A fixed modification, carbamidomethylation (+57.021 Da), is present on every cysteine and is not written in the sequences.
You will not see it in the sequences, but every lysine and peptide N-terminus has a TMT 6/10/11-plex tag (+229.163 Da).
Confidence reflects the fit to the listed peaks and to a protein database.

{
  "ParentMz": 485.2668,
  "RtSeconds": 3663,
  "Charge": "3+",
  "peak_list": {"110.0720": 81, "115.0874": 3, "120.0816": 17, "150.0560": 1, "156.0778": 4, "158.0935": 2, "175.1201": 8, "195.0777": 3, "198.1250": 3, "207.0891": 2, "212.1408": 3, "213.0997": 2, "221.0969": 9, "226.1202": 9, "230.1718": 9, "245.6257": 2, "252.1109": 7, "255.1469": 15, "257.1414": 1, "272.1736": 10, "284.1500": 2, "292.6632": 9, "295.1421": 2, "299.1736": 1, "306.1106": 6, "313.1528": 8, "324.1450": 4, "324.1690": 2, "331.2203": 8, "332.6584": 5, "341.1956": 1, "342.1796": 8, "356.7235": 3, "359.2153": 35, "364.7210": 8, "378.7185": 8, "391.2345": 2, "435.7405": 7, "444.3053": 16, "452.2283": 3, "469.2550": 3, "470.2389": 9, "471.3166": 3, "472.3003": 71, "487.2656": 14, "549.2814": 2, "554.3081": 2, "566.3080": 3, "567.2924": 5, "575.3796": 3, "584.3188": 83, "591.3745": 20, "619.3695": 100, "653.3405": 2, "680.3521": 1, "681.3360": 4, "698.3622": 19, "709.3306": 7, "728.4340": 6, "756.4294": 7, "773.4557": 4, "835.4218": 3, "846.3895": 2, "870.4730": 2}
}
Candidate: EIFHNPQSPR [99%]
Modifications: only the fixed ones | Elemental formula: C62[13C]4H101N18[15N]O18 | Calculated mass: 1452.7677 Da | Mass error: +7.5 ppm | Matched intensity: 87% | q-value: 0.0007 | Protein match: Ectoine/hydroxyectoine ABC transporter, ATP-binding protein (Dhaf_0749, B8FW27) | Neutral mass: 1452.779 Da
Marked peaks:
110.07 Imm-H
120.08 Imm-F
158.09 y1-NH3+
175.12 y1+
198.13 internal-PQ-CO
226.12 internal-PQ
230.17 tag ion
252.11 internal-HN
255.15 y2-NH3+
272.17 y2+
284.15 y5-NH3++
292.66 y5++
295.14 internal-PQS-H2O
313.15 internal-PQS
331.22 a1+
341.20 y3-H2O+
342.18 y3-NH3+
359.22 b1+
378.72 b4++
435.74 b5++
444.31 a2+
469.26 y4-H2O+
470.24 y4-NH3+
472.30 b2+
487.27 y4+
566.31 y5-H2O+
567.29 y5-NH3+
584.32 y5+
591.37 a3+
619.37 b3+
680.35 y6-H2O+
681.34 y6-NH3+
698.36 y6+
728.43 a4+
756.43 b4+
835.42 y7+
870.47 b5+

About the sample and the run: The specimen is from Desulfitobacterium hafniense DCB-2. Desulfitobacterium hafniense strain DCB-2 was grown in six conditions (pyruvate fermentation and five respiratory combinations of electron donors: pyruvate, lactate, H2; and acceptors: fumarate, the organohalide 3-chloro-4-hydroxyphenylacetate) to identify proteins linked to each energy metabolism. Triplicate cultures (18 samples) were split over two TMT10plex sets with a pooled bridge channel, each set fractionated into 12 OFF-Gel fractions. The sample: strain: DCB-2; material: cells; extract: OFF-Gel peptide fraction; fraction: 10. Proteins were digested with trypsin. For these measurements the instrument was Orbitrap Fusion Lumos and fragmentation was done by HCD.